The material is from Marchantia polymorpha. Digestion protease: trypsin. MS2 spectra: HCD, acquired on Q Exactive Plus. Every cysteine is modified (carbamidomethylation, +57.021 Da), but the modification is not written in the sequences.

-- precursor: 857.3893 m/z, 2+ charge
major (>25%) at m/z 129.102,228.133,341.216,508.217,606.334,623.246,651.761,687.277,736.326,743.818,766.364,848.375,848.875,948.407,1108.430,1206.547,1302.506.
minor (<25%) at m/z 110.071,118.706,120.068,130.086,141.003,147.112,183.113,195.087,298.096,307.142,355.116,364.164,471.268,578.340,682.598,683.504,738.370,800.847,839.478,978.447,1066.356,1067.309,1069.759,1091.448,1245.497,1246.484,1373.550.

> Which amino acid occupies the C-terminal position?
Lysine [K].

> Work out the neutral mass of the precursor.
1712.764 Da. Working: subtract the proton mass 1.00728 from the m/z, then multiply by 2.

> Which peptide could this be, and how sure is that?
LNLAGHCPDIDGSGCK [near certain]

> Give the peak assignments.
y1 = 147.112; y2 = 307.142; y3 = 364.164; y5 = 508.217; y6 = 623.246; y7 = 736.326; y9 = 948.407; y10 = 1108.430; y11 = 1245.497; y12 = 1302.506; y12++ = 651.761; y13 = 1373.550; y13++ = 687.277; y14++ = 743.818; y15++ = 800.847; b2 = 228.133; b3 = 341.216; b6 = 606.334; b7 = 766.364; b9 = 978.447; b11 = 1206.547; y1-H2O = 129.102; y1-NH3 = 130.086; a6 = 578.340; a7 = 738.370; p-H2O++ = 848.375; p-NH3++ = 848.875; int(GH) = 195.087; int(HC) = 298.096; int(GHC) = 355.116; Imm-H = 110.071

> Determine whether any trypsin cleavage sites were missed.
None were missed.

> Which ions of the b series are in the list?
b2, b3, b6, b7, b9 and b11.

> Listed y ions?
y1, y2, y3, y5, y6, y7, y9, y10, y11, y12, y13, y14 and y15.

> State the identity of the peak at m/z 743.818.
The peak at m/z 743.818 is assigned to y14++, which represents the last 14 residues (LAGHCPDIDGSGCK), charge 2+.